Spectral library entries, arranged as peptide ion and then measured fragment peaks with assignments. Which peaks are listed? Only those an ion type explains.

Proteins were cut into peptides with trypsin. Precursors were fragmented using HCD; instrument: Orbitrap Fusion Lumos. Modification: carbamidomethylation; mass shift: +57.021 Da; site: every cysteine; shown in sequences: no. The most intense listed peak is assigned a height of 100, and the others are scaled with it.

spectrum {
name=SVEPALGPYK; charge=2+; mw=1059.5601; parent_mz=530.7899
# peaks
129.10  9 <y1-H2O>
147.11  7 <y1>
159.11  79 <a2>
187.11  40 <b2>
316.15  7 <b3>
373.22  13 <y7++>
407.23  8 <y3>
464.25  30 <y4>
577.33  12 <y5>
648.37  7 <y6>
745.43  100 <y7>
856.46  20 <y8-H2O>
874.47  56 <y8>
}
Estimated probability: 0.99